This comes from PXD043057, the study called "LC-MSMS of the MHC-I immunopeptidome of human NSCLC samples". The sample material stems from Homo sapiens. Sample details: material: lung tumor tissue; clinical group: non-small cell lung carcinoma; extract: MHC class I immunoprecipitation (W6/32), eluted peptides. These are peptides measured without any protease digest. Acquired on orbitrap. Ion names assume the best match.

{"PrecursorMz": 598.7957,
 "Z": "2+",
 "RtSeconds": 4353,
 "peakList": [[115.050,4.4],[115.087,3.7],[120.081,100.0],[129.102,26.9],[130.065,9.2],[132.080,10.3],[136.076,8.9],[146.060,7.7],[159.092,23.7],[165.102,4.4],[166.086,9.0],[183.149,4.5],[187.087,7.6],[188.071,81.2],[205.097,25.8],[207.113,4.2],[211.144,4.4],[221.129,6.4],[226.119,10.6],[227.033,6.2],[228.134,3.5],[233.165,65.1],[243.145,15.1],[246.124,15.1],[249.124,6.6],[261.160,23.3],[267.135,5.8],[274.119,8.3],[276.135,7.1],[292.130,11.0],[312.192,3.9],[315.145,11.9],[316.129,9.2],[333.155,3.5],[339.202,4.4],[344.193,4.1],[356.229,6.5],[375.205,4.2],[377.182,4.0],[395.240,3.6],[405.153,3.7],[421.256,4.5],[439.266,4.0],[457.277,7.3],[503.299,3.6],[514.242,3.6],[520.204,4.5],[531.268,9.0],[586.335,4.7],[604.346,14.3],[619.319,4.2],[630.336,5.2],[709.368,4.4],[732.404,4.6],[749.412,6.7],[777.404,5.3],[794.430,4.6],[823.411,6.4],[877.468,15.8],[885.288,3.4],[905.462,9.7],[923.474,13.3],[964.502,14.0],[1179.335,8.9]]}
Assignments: 120.081 [Imm-F], 205.097 [y1], 159.092 [Imm-W], 877.468 [a7], 246.124 [a2], 923.474 [y7], 292.130 [y2], 905.462 [b7], 531.268 [b4], 274.119 [b2], 187.087 [y1-H2O], 749.412 [a6], 777.404 [b6], 630.336 [b5], 375.205 [internal VFQ], 514.242 [b4-NH3]
Matches:
  SWTRVFQSW (99%)
Mods: none; Elemental formula: C57H77N15O14; Theoretical neutral mass: 1195.5774 Da; Precursor mass error: -0.5 ppm; Share of listed intensity explained: 36%; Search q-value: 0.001; From protein: Bcl2-associated agonist of cell death (BAD, Q92934); Precursor neutral mass: 1195.577 Da